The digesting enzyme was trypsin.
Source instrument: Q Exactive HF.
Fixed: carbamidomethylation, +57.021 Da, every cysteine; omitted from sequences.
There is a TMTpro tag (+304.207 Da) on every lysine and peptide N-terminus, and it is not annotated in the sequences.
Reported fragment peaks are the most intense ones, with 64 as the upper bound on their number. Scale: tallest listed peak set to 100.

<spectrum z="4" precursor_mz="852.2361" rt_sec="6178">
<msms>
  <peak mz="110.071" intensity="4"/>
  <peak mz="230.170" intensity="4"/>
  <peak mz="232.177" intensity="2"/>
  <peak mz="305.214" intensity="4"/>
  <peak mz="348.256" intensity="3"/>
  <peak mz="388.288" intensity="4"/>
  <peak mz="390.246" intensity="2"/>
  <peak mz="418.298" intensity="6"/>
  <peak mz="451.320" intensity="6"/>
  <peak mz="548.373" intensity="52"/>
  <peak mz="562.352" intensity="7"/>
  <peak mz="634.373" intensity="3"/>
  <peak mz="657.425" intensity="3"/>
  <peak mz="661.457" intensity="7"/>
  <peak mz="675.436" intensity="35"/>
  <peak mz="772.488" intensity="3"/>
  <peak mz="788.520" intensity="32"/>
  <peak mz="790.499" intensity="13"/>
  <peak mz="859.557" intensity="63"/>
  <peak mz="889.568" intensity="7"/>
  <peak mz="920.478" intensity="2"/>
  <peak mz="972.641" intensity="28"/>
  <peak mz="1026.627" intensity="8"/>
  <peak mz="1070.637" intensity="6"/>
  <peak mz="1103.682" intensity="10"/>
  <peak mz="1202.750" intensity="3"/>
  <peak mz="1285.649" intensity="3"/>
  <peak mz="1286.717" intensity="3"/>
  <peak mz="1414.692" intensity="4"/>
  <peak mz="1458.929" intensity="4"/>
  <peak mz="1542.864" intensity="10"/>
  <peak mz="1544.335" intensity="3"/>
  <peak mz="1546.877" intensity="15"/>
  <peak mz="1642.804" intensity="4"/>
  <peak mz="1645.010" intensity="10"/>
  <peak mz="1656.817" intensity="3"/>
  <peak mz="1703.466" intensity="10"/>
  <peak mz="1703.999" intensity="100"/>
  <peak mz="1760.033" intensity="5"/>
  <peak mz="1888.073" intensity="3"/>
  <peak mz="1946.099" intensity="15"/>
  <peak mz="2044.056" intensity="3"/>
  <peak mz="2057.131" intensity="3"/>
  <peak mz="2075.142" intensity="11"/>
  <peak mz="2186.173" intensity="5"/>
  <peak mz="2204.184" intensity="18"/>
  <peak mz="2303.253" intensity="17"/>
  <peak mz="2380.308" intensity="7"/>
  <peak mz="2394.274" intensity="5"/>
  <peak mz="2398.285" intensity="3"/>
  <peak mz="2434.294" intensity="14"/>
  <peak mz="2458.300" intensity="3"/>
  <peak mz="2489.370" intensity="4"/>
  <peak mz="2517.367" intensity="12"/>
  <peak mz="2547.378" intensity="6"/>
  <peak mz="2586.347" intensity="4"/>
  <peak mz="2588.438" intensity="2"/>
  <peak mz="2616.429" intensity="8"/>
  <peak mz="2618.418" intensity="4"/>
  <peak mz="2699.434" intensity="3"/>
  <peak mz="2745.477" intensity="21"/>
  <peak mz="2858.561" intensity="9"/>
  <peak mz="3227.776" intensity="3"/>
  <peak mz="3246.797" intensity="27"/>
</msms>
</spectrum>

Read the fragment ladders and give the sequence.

Precursor m/z 852.2361, charge 4+, neutral mass 3404.915 Da.

In the y series, reading runs from the C-terminus and begins at water plus a proton (19.018):
y1 451.320: +432.302 = K(+304.21)
y2 548.373: +97.053 = P
y3 661.457: +113.084 = L/I
y4 790.499: +129.042 = E
y5 889.568: +99.069 = V
y6 1026.627: +137.059 = H
y7 1458.929: +432.302 = K(+304.21)
y8 1645.010: +186.081 = W
y9 1760.033: +115.023 = D
y? 1946.099: +186.066 = tentatively W, or A + D, or E + G, order unknown
y? 2075.142: +129.043 = E
y? 2204.184: +129.042 = E
y? 2303.253: +99.069 = V
y? 2434.294: +131.041 = M
y? 2547.378: +113.084 = L/I
y? 2618.418: +71.040 = A
How far from the last y ion to MH+? 787.50 = residues not identified by this step

In the b series, reading runs from the N-terminus and begins at a proton (1.007):
b1 418.298: +417.291 = L/I with the terminal +304.21
b3 562.352: +144.054 = tentatively G + S, order unknown
b4 675.436: +113.084 = L/I
b5 788.520: +113.084 = L/I
b6 859.557: +71.037 = A
b7 972.641: +113.084 = L/I
b8 1103.682: +131.041 = M
b9 1202.750: +99.068 = V
b? 2380.308: +1177.558 = residues not identified by this step
b? 2517.367: +137.059 = H
b? 2616.429: +99.062 = V
b? 2745.477: +129.048 = E
b? 2858.561: +113.084 = L/I
From the last b ion up to MH+ less water: 529.35 = tentatively K(+304.21) + P, order unknown

The steps fix L(144.054 Da)LLALMVEE(186.066 Da)DWKHVELPK, where a mass stands for residues that they leave open. L is written for L/I.

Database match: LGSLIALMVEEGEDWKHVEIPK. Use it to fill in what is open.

GS weighs 144.053, for the gap of 144.054.
GE weighs 186.064, for the gap of 186.066.
The whole peptide comes to 3404.920 Da, against 3404.915 measured.

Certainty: confident
Annotated peaks:
mz,ion
110.071,immonium H
305.214,cleaved tag
418.298,b1
451.320,y1
548.373,y2
562.352,b3
657.425,b4-H2O
661.457,y3
675.436,b4
772.488,y4-H2O
788.520,b5
790.499,y4
859.557,b6
889.568,y5
972.641,b7
1026.627,y6
1103.682,b8
1202.750,b9
1458.929,y7
1645.010,y8
1703.466,p++
1760.033,y9
1946.099,y11
2057.131,y12-H2O
2075.142,y12
2186.173,y13-H2O
2204.184,y13
2303.253,y14
2380.308,b16
2434.294,y15
2489.370,a17
2517.367,b17
2547.378,y16
2588.438,a18
2616.429,b18
2618.418,y17
2745.477,b19
2858.561,b20